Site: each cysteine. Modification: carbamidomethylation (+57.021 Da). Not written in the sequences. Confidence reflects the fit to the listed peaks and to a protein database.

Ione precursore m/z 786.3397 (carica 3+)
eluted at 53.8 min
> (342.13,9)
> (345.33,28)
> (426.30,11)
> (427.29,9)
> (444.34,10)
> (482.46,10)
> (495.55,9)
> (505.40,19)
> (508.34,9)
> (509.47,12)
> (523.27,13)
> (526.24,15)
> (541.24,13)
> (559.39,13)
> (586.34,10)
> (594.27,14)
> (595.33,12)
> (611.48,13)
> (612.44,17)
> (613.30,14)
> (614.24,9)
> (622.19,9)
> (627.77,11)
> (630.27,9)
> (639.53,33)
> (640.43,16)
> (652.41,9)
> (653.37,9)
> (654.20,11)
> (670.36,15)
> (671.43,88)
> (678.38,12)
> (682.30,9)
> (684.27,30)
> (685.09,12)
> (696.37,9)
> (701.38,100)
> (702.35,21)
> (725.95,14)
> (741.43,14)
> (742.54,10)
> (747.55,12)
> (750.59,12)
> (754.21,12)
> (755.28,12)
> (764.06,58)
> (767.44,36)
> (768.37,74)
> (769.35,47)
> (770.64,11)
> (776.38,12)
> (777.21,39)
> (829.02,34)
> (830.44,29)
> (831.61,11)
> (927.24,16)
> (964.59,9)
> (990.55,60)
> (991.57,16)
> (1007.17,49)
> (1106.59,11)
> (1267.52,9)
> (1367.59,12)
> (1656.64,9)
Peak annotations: 345.33 y3 | 505.40 y4 | 701.38 y6 | 830.44 y7 | 990.55 y8 | 754.21 y13++ | 426.30 b7++ | 964.59 b8 | 1367.59 b12 | 684.27 b12++ | 764.06 b13++ | 1656.64 b14 | 829.02 b14++ | 927.24 b16++ | 1007.17 b17++ | 586.34 y5-H2O | 611.48 b10-H2O++ | 702.35 y6 iso1 | 831.61 y7 iso1 | 991.57 y8 iso1
Assignment: VIHPDECIDCGACEPVCPTK [90%]
Modifications: only the fixed ones
Formula: C96H153N27O34S4
Explained intensity: 42%
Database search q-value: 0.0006
Taxon: Myxococcus xanthus
Peptide ends: one end was not made by the enzyme
Order not shown by the fragments: V1-C7, D9-A12, P15-V16, P18-K20

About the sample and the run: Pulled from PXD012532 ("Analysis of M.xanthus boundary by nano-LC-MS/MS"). Sample species: Myxococcus xanthus DK 1622. Proteomics of Myxococcus xanthus colony boundaries formed between wild-type DK1622 and the incompatible immunity mutant ΔMXAN_0049 on agar plates. Cells from the boundary zone are compared with cells from non-boundary interaction zones (DK1622 against DK1622 and ΔMXAN_0049 against ΔMXAN_0049), with three biological replicates each. Colony cells at interaction zone scraped from CTT agar, sonicated in PBS, reduced/alkylated, filter desalted, trypsin in-solution digest, ZipTip C18; nano-LC C18 (Reprosil) 120 min gradient, LTQ Orbitrap Velos Pro, DDA top10 CID. Protease used: trypsin. Mass spectrometer: LTQ Orbitrap Velos. Fragmentation method: CID. Fragment tolerance: 0.5 m/z.